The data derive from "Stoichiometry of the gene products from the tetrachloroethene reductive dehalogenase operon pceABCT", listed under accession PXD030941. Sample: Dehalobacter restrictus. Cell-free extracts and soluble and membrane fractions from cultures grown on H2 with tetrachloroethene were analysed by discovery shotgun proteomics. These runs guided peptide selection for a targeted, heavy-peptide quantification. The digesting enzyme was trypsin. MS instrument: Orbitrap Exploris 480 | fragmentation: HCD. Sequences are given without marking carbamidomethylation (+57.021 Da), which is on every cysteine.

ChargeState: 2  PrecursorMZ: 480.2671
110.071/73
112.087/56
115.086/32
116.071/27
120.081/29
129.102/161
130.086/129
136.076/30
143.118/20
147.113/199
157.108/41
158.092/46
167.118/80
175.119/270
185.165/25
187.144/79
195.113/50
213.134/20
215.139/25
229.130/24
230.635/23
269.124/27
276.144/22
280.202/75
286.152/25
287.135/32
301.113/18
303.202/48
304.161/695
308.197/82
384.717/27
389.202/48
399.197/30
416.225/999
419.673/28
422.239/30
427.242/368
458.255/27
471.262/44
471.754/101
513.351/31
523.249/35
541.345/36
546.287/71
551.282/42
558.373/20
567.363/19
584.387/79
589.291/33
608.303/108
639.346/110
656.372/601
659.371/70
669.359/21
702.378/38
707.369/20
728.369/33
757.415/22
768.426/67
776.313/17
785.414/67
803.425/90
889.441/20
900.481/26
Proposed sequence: RTLGIDER, probability 0.99
PTMs: none; Molecular formula: C39H70N14O14; Matched intensity: 40%; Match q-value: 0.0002; Taxon: Dehalobacter restrictus; Observed mass: 958.520 Da; Order taken from the database: G4-I5
Annotated peaks:
112.09	immonium R-NH3
157.11	y1-H2O
158.09	y1-NH3
175.12	y1
286.15	y2-H2O
287.14	y2-NH3
304.16	y2
471.26	precursor-H2O++
471.75	precursor-NH3++
513.35	a5
541.35	b5
589.29	y5
639.35	b6-NH3
656.37	b6
702.38	y6
757.42	a7
785.41	b7
803.43	y7